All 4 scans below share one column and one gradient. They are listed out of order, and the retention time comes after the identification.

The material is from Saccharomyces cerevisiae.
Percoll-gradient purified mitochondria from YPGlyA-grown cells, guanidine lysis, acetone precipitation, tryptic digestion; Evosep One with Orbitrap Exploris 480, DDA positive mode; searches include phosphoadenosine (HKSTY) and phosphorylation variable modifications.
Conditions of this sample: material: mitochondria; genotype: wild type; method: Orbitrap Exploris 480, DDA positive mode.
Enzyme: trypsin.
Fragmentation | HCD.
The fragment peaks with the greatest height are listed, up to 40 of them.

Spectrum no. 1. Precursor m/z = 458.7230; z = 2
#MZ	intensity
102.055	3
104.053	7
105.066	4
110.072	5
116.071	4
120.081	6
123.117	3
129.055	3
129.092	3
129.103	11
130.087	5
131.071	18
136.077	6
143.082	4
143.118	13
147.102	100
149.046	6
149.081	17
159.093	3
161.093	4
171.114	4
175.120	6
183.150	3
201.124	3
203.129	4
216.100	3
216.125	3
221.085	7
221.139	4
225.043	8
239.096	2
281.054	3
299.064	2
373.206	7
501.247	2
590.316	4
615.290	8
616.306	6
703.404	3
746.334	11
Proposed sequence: GIMNYYR
Reliability: almost certain, 98%
Ion assignments:
ion	m/z
imm M	104.05
imm Y	136.08
a2	143.12
b2	171.11
y1	175.12
y3	501.25
y4	615.29
y5	746.33
tR = 33.9 min

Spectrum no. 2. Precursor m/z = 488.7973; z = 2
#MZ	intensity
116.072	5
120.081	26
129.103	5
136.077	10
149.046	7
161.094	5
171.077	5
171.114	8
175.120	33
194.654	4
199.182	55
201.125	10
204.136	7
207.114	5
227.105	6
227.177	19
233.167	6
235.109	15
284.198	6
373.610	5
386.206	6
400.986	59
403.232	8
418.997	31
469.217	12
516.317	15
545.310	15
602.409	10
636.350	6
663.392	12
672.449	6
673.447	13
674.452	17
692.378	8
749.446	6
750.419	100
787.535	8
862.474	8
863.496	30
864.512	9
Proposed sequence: ILSFILDR
Reliability: almost certain, 99%
Ion assignments:
ion	m/z
imm F	120.08
y1	175.12
a2	199.18
internal-LS	201.13
internal-SF-CO	207.11
b2	227.18
internal-SF	235.11
y3-NH3	386.21
y3	403.23
y4	516.32
y5	663.39
y6	750.42
y7	863.50
tR = 63.9 min

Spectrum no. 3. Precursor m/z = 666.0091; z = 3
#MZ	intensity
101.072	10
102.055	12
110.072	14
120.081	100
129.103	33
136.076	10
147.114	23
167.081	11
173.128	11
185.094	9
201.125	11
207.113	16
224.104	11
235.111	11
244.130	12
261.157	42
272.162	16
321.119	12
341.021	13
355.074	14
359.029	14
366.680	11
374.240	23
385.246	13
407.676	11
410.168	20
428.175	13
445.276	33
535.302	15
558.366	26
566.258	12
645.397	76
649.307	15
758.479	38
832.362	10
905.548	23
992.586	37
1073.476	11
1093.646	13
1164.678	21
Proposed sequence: DGPSAGVTM[+15.9949]ATSFLSLALNK
Reliability: almost certain, 99%
Ion assignments:
ion	m/z
imm F	120.08
y1-H2O	129.10
y1	147.11
internal-PS-H2O	167.08
internal-VT-CO	173.13
internal-PS	185.09
internal-VT	201.13
internal-SF-CO	207.11
internal-SF	235.11
y2-NH3	244.13
y2	261.16
internal-SLA	272.16
y3	374.24
internal-LSLA	385.25
b5-H2O	410.17
b5	428.18
y4	445.28
y5	558.37
b7-H2O	566.26
y6	645.40
y7	758.48
b9	832.36
y8	905.55
y9	992.59
b12-H2O	1073.48
y10	1093.65
y11	1164.68
tR = 85.4 min

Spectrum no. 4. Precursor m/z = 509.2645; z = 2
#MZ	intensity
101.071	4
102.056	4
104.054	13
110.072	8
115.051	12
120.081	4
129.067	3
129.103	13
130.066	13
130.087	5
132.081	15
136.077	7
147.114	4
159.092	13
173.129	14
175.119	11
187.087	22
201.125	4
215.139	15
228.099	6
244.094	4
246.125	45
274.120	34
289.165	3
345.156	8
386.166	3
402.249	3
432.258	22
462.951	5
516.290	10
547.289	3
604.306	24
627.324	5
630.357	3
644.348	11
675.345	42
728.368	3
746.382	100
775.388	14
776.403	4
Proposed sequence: ELMQNINR
Reliability: almost certain, 99%
Ion assignments:
ion	m/z
imm Q	101.07
a1	102.06
imm M	104.05
y1	175.12
a2	215.14
y2	289.17
y3	402.25
y4	516.29
y5-NH3	627.32
y5	644.35
y6	775.39
Probably co-isolated: SWAAGDAVSR/2 at m/z 510.25, with b2 274.12, b3 345.16, y4 432.26, y6 604.31, y7 675.35, y8 746.38
tR = 21.3 min